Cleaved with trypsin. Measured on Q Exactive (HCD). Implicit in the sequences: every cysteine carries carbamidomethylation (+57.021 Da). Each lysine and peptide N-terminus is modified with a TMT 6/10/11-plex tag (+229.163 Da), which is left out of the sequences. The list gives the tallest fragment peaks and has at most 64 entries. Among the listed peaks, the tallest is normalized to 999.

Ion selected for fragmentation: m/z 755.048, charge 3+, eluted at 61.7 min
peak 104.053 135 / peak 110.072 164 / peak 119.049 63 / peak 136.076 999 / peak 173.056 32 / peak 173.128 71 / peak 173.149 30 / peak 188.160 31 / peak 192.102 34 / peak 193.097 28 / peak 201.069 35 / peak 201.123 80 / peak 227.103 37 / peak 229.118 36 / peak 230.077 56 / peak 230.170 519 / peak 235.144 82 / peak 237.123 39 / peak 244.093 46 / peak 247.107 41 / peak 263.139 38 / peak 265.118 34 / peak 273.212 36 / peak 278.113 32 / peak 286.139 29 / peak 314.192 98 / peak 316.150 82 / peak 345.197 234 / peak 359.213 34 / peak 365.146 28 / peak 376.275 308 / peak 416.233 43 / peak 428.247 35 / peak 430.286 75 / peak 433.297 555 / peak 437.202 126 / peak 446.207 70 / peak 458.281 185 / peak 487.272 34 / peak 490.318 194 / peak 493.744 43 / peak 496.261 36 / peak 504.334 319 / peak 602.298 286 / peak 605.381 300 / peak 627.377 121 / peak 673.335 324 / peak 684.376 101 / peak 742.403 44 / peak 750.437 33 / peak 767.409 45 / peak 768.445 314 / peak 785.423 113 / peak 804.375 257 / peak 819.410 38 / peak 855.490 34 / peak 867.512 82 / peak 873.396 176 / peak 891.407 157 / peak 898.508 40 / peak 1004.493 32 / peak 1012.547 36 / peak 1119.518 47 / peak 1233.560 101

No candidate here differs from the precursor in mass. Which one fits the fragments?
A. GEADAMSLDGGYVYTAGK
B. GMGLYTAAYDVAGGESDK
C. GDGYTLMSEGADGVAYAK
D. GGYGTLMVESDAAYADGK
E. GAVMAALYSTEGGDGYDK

A, namely GEADAMSLDGGYVYTAGK.

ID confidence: almost certain
Peaks accounted for: [(136.076, "imm. Y"), (433.297, "y2"), (230.170, "tag ion"), (673.335, "b5"), (504.334, "y3"), (768.445, "y5"), (376.275, "y1"), (605.381, "y4"), (602.298, "b4"), (804.375, "b6"), (873.396, "b7-H2O"), (891.407, "b7"), (104.053, "imm. M"), (1233.560, "b11"), (867.512, "y6"), (235.144, "internal YV-CO"), (316.150, "internal SLD"), (201.123, "internal SL"), (173.128, "internal SL-CO"), (230.077, "internal DGG"), (1119.518, "b9"), (416.233, "b2"), (247.107, "internal YT-H2O"), (237.123, "internal YT-CO"), (263.139, "internal YV"), (229.118, "internal LD"), (487.272, "b3"), (265.118, "internal YT"), (750.437, "y5-H2O"), (1004.493, "b8"), (173.056, "internal DG"), (278.113, "internal GGY"), (286.139, "internal LDG")]